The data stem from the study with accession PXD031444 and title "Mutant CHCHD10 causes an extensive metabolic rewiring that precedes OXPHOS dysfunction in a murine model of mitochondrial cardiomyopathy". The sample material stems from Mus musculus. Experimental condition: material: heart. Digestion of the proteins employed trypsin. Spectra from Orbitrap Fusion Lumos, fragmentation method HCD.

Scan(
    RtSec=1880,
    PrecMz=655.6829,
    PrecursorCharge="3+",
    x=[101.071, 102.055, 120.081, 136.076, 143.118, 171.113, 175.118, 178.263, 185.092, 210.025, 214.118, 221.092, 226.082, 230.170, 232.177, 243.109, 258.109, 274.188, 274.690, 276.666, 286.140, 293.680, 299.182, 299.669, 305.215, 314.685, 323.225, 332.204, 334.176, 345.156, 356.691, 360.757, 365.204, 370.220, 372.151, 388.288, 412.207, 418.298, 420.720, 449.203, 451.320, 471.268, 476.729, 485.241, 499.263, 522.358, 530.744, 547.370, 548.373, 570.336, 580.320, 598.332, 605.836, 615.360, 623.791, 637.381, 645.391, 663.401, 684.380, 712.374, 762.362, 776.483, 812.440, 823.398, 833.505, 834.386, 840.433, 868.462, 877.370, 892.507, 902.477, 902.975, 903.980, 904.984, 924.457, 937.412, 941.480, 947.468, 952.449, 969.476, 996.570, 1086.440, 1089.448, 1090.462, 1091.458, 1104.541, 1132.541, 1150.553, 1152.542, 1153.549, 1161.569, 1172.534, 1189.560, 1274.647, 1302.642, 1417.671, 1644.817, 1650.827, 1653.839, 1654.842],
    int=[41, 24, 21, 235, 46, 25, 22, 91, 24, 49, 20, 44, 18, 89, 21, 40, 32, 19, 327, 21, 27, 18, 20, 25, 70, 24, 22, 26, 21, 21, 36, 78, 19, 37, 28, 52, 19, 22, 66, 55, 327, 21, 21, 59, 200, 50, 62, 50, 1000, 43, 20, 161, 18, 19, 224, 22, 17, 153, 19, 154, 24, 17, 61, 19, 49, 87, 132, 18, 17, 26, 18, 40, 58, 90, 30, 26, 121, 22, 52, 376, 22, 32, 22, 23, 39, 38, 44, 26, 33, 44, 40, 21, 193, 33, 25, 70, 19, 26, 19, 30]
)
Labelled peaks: Q immonium 101.071, E immonium 102.055, Y immonium 136.076, int GL-28 143.118, int GL 171.113, int VN 214.118, int YG 221.092, int NQ 243.109, int QE 258.109, y2(2+) 274.690, int GLD 286.140, b3 299.182, b6(2+) 299.669, intact tag 305.215, y3(2+) 332.204, int YGL 334.176, b7(2+) 356.691, b4 370.220, int NQE 372.151, b8-17(2+) 412.207, b8(2+) 420.720, int YGLD 449.203, y1 451.320, a5 471.268, b9-17(2+) 476.729, b9(2+) 485.241, b5 499.263, y2 548.373, a6 570.336, b6-18 580.320, b6 598.332, y3-18 645.391, y3 663.401, a7 684.380, b7 712.374, y4 776.483, a8 812.440, y5 833.505, b8 840.433, a9 941.480, b9-17 952.449, b9 969.476, y6 996.570, a10 1104.541, b10 1132.541, a11 1161.569, b11-17 1172.534, b11 1189.560, a12 1274.647, b12 1302.642, b13 1417.671
Suggested sequence: RAAAEVNQEYGLDPK[TMTpro] (confidence 99%)
Mods: a TMTpro tag on K15
Precursor error: -1.0 ppm
Share of listed intensity explained: 72%
Backbone bonds with an ion: 12 of 14
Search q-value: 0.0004
Protein match: Fumarate hydratase, mitochondrial (Fh, P97807)
Protein positions: 98-112
Residues the ladder does not order: R1-A3